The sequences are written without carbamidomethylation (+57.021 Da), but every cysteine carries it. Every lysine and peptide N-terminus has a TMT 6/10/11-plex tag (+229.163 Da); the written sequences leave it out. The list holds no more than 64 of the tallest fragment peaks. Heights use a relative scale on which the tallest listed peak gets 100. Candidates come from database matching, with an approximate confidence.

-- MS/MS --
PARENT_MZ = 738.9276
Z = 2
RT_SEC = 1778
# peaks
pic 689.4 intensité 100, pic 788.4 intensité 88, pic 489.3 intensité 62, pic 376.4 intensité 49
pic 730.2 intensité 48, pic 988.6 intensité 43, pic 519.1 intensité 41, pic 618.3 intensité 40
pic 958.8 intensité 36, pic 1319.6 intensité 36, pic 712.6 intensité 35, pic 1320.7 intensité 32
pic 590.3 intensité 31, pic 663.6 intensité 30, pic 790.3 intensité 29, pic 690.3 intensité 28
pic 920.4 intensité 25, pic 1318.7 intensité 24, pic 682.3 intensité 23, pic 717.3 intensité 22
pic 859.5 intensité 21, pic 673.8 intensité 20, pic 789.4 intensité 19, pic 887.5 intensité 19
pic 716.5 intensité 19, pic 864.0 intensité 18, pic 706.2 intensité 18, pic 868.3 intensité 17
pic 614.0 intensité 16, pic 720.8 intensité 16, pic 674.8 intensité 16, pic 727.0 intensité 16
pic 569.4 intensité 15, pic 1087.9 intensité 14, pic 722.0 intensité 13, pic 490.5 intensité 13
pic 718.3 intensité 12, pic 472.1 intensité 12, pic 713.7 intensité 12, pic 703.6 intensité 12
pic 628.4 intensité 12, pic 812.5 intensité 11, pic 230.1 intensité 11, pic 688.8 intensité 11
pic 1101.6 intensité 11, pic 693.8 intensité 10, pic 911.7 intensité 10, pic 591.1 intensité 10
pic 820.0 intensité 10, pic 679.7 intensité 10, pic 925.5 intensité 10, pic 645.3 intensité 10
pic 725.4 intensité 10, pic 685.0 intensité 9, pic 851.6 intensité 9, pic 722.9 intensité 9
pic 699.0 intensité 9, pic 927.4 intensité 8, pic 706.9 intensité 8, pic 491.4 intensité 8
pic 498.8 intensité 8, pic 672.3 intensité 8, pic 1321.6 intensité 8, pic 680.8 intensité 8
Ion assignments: {"376.4": "y1", "489.3": "y2", "519.1": "b2", "590.3": "b3", "591.1": "b3 isotope", "618.3": "y3", "689.4": "y4 or b4", "730.2": "prec-H2O 2+", "788.4": "y5 or b5", "859.5": "b6", "887.5": "y6", "958.8": "y7", "988.6": "b7", "1087.9": "y8", "1101.6": "b8"}
Peptide call: CEAVVAELK
P(correct): 99%
PTMs: only the fixed ones
Chemical formula: C59[13C]8H115N13[15N]2O19S
Calculated mass: 1475.8423 Da
Bonds covered: 6 of 8
From protein: Centrosomal protein of 131 kDa (CEP131, Q9UPN4)
Taxon: Homo sapiens

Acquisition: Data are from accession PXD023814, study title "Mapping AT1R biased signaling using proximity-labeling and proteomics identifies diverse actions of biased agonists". The biological material was derived from Homo sapiens. Recorded for this sample: material: cells (streptavidin-enriched proximity-labeled proteins); genotype: doxycycline-inducible AT1R-APEX overexpression; extract: biotin-streptavidin enrichment; method: TMT multiplexed labeling, Orbitrap. Enzyme used for proteolysis: trypsin. Fragmentation = CID. Fragments were measured at unit resolution, so match them within 0.5 m/z.